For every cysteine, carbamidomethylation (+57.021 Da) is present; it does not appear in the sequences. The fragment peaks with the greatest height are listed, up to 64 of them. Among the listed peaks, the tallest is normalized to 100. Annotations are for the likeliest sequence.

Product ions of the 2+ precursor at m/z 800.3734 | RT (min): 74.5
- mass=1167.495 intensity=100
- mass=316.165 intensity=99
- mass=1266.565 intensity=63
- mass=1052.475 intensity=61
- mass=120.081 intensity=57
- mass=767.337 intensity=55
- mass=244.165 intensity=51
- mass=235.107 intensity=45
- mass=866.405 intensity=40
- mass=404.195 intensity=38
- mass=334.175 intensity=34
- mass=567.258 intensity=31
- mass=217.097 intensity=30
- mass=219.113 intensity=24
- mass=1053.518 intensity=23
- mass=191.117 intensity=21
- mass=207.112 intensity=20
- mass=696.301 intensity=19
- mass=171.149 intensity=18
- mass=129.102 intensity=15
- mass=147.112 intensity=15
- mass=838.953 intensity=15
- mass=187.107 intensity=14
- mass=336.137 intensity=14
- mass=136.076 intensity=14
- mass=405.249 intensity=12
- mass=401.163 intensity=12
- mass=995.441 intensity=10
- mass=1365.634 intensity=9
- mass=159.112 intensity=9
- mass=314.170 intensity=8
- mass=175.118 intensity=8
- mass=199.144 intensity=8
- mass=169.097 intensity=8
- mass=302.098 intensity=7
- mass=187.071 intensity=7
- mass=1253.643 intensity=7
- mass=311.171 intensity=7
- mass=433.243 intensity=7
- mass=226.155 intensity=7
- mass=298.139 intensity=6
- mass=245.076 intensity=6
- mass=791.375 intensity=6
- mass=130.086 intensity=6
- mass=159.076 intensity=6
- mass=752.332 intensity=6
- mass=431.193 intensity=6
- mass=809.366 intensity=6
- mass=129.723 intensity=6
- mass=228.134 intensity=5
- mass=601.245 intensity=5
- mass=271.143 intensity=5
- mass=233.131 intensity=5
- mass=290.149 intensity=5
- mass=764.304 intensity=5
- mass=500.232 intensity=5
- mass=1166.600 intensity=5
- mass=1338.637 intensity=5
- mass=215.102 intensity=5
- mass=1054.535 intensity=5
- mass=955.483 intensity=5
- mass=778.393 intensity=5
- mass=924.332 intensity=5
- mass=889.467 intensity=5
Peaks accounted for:
* 147.11 = y1
* 244.17 = y2
* 404.20 = y3
* 567.26 = y4
* 696.30 = y5
* 767.34 = y6
* 866.41 = y7
* 995.44 = y8
* 1052.48 = y9
* 1167.50 = y10
* 1266.57 = y11
* 1365.63 = y12
* 235.11 = b2
* 334.18 = b3
* 433.24 = b4
* 129.10 = y1-H2O
* 130.09 = y1-NH3
* 226.16 = y2-H2O
* 217.10 = b2-H2O
* 316.17 = b3-H2O
* 207.11 = a2
* 405.25 = a4
* 159.08 = internal GE-CO
* 159.11 = internal SV-CO
* 169.10 = internal SV-H2O
* 171.15 = internal VV-CO
* 187.07 = internal GE
* 187.11 = internal SV
* 199.14 = internal VV
* 215.10 = internal VD
* 302.10 = internal DGE
* 314.17 = internal VVD
* 401.16 = internal VDGE
* 120.08 = immonium F
* 136.08 = immonium Y
Possible sequences:
1. FSVVDGEVAEYCPK (secure)
PTMs: only the fixed ones | Formula: C71H106N16O24S | Monoisotopic mass: 1598.7287 Da | Precursor error: +2.2 ppm | Intensity explained: 80% | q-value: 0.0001 | Measured neutral mass: 1598.732 Da

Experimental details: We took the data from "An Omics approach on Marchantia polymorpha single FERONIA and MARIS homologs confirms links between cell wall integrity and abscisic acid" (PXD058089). The sample under study is from Marchantia polymorpha. enzyme=trypsin. MS2 spectra: HCD, acquired on Q Exactive Plus.